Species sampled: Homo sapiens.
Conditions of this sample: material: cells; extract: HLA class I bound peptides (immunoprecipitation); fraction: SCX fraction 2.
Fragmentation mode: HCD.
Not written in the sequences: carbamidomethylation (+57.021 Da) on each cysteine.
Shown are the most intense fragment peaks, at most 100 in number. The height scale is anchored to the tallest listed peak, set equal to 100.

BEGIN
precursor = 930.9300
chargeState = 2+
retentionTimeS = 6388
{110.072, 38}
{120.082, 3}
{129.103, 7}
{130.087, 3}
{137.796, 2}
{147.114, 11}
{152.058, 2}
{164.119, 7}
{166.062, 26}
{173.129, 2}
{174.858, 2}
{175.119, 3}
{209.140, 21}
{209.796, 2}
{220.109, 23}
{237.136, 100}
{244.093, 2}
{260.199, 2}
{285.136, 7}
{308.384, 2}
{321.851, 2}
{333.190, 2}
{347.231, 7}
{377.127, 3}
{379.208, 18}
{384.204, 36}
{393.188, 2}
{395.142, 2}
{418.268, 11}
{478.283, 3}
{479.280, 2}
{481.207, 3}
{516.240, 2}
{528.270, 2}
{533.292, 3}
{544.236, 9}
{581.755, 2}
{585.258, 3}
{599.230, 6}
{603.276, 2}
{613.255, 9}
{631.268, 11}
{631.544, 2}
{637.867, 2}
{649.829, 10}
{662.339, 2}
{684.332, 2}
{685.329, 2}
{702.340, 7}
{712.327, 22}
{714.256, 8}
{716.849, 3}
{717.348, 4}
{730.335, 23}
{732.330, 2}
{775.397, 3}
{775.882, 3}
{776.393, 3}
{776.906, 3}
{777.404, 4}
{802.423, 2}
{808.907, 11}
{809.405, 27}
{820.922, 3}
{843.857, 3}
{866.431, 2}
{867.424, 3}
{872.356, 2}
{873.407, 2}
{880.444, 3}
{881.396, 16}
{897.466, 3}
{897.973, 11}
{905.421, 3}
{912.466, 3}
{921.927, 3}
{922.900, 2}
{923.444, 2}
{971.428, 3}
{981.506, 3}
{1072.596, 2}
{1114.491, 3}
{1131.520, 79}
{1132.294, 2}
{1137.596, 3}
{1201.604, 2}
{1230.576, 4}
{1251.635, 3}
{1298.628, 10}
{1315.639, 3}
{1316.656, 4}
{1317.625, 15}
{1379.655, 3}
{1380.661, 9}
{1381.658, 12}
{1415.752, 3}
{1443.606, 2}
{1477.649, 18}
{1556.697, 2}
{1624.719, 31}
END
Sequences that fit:
1. VHFCSVPENEEDASLK [0.99]
PTMs: only the fixed ones; Chemical formula: C79H121N21O29S; Theoretical neutral mass: 1859.8360 Da; From protein: Protein Shroom3 (SHROOM3, Q8TF72); Residues the ladder does not order: P7-E8, N9-E10
Assigned peaks:
- 147.114: y1
- 260.199: y2
- 347.231: y3
- 418.268: y4
- 533.292: y5
- 662.339: y6
- 905.421: y8
- 1131.520: y10
- 1230.576: y11
- 1317.625: y12
- 1477.649: y13
- 1624.719: y14
- 881.396: y15++
- 237.136: b2
- 384.204: b3
- 544.236: b4
- 631.268: b5
- 730.335: b6
- 1443.606: b12
- 129.103: y1-H2O
- 130.087: y1-NH3
- 1114.491: y10-NH3
- 613.255: b5-H2O
- 712.327: b6-H2O
- 209.140: a2
- 516.240: a4
- 603.276: a5
- 702.340: a6
- 921.927: precursor-H2O++
- 244.093: internal-EN
- 285.136: internal-HF
- 377.127: internal-FCS-H2O
- 395.142: internal-FCS
- 599.230: internal-PENEE
- 714.256: internal-PENEED
- 110.072: imm H
- 120.082: imm F